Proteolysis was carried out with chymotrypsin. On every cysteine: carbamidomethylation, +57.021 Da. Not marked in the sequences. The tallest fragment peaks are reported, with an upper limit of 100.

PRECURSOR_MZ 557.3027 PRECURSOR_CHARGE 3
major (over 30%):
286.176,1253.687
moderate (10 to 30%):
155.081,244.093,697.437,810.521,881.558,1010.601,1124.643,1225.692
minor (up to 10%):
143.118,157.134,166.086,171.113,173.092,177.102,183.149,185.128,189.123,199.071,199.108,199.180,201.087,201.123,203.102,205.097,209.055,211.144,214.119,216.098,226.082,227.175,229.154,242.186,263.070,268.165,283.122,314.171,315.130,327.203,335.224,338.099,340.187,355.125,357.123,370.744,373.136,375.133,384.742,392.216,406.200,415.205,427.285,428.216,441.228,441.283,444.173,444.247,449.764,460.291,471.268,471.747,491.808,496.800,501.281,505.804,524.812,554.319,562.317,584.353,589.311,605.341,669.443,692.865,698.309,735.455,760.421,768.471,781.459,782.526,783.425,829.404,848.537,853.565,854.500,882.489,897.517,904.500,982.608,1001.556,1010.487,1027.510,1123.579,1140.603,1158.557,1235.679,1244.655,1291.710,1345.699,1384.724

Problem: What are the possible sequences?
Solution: GRKEIILAENEMPGL, very strong

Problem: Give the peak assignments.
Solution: 155.081: internal PG; 157.134: internal LA-28; 171.113: y2-18; 173.092: internal AE-28; 185.128: internal LA; 189.123: y2; 199.180: internal II-28; 201.087: internal AE; 216.098: internal EN-28; 226.082: internal EN-18; 227.175: internal II; 244.093: internal EN; 268.165: y3-18; 286.176: y3; 314.171: internal LAE; 315.130: internal AEN; 355.125: internal ENE-18; 357.123: internal NEM-18; 373.136: internal ENE; 375.133: internal NEM; 428.216: internal LAEN; 441.283: b8^2; 444.173: internal AENE; 471.268: b4; 496.800: b9-18^2; 505.804: b9^2; 584.353: b5; 669.443: a6; 692.865: b12^2; 697.437: b6; 782.526: a7; 810.521: b7; 853.565: a8; 881.558: b8; 982.608: a9; 1010.601: b9; 1124.643: b10; 1225.692: a11; 1235.679: b11-18; 1253.687: b11; 1384.724: b12

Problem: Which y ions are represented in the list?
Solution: y2 and y3.

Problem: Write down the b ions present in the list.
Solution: b4, b5, b6, b7, b8, b9, b10, b11 and b12.

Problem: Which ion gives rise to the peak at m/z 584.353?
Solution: m/z 584.353 is assigned as b5, that is, the first 5 residues (GRKEI), charge 1+.

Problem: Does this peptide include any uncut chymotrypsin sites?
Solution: 1, C-terminal to L7.